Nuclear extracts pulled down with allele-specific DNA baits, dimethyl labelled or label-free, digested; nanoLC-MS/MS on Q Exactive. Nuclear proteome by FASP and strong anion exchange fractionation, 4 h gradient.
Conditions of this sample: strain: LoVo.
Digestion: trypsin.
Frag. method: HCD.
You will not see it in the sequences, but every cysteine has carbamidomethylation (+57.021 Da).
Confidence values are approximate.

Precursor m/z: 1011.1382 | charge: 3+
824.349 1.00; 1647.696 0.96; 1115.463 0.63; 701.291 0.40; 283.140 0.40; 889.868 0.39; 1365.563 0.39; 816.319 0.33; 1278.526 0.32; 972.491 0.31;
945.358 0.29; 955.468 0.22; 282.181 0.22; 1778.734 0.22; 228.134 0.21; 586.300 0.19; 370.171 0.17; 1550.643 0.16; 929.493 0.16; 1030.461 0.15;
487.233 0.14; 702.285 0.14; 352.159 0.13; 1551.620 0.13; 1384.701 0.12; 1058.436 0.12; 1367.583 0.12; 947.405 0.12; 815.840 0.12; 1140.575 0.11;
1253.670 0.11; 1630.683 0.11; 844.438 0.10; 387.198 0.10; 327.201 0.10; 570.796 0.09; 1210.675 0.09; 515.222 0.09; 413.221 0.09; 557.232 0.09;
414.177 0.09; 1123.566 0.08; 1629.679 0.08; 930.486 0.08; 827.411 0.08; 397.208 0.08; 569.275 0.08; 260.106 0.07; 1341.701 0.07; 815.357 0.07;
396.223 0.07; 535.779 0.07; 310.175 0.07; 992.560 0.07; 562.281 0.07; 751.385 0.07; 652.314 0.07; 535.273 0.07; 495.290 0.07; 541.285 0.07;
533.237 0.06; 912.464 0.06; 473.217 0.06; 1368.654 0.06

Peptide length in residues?
A total of 27 residues.

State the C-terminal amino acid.
Lysine, K.

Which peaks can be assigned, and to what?
* 310.175 = y2
* 397.208 = y3
* 557.232 = y4
* 701.291 = y6
* 816.319 = y7
* 945.358 = y8
* 1058.436 = y9
* 1115.463 = y10
* 1278.526 = y11
* 1365.563 = y12
* 1550.643 = y14
* 1647.696 = y15
* 824.349 = y15++
* 1778.734 = y16
* 889.868 = y16++
* 1030.461 = y19++
* 228.134 = b2
* 327.201 = b3
* 487.233 = b4
* 586.300 = b5
* 844.438 = b7
* 972.491 = b8
* 535.273 = b9++
* 1140.575 = b10
* 570.796 = b10++
* 1253.670 = b11
* 1384.701 = b12
* 1629.679 = y15-H2O
* 1630.683 = y15-NH3
* 815.840 = y15-NH3++
* 569.275 = b5-NH3
* 827.411 = b7-NH3
* 955.468 = b8-NH3
* 1123.566 = b10-NH3
* 562.281 = b10-NH3++
* 260.106 = int. VC
* 282.181 = int. PAI
* 283.140 = int. PGQ
* 370.171 = int. PGQS
* 387.198 = int. SK(+43.01)Q
* 413.221 = int. PAIM
* 414.177 = int. MPGQ
* 473.217 = int. NVCV
* 533.237 = int. PGQSY
* 535.779 = b9++ iso1

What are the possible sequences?
1. LNVCVSK(+43.01)QPAIMPGQSYGLEDGSCSYK 0.99

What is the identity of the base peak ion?
The peak at m/z 824.349 is y15++: the last 15 residues (PGQSYGLEDGSCSYK), charge 2+.